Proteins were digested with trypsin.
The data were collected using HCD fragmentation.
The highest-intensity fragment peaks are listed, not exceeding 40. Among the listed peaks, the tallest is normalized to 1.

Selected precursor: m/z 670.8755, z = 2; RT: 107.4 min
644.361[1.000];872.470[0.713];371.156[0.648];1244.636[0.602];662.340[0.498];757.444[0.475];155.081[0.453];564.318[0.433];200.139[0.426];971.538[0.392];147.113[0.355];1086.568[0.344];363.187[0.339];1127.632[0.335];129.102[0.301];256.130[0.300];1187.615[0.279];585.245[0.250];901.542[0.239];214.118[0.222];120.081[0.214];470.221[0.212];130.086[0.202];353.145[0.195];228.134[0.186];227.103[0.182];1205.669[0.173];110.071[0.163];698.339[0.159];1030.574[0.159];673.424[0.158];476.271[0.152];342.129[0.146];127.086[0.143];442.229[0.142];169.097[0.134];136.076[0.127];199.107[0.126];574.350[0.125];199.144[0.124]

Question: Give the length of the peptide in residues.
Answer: 12 residues in total.

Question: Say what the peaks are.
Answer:
y1 +K: 147.113
y5: 574.350
y6 +V: 673.424
y8 +DI: 901.542
y9 +E: 1030.574
y10 +P: 1127.632
y10^2: 564.318
b2 +VN: 214.118
y1-H2O: 129.102
y1-NH3: 130.086

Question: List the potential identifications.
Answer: VNPEDIVLNLSK, 99%

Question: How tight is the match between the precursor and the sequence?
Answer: The calculated value is m/z 670.8746, and the resulting error is +1.3 ppm.

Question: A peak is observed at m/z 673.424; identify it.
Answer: The ion at m/z 673.424 is y6, corresponding to the last 6 residues (VLNLSK), charge 1+.

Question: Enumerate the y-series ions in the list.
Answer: y1, y5, y6, y8, y9 and y10.

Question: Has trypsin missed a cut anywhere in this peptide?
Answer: None present.